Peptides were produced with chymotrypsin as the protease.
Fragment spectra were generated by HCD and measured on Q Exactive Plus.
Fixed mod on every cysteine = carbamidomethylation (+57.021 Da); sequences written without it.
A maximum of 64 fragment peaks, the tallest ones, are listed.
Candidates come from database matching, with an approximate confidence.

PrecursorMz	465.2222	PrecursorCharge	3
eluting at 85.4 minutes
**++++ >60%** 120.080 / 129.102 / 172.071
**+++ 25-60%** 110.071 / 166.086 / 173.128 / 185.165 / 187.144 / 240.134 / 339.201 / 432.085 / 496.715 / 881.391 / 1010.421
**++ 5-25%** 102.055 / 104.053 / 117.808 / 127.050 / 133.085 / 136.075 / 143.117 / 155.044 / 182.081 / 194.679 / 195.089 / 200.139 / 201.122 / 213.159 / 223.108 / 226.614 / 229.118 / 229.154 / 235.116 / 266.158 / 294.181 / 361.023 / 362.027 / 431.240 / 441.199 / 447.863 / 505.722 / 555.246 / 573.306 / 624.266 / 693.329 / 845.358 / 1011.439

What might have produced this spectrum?
GNLVEGMDFHKF
Assignment confidence: very strong

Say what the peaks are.
120.08 -> imm. F | 172.07 -> b2 | 496.72 -> y8-18^2 | 110.07 -> imm. H | 166.09 -> y1 | 185.17 -> LV-28 internal | 1010.42 -> y8 | 881.39 -> y7 | 201.12 -> VE-28 internal | 155.04 -> b2-17 | 431.24 -> y3 | 294.18 -> y2 | 441.20 -> y7^2 | 104.05 -> imm. M | 266.16 -> HK internal | 213.16 -> LV internal | 505.72 -> y8^2 | 693.33 -> y5 | 229.12 -> VE internal | 102.06 -> imm. E

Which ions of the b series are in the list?
b2.

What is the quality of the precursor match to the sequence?
-3.5 ppm, based on a calculated m/z of 465.2238.

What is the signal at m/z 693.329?
Identity of m/z 693.329: y5 - the last 5 residues (DFHKF), charge 1+.

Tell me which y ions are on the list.
y1, y2, y3, y5, y7 and y8.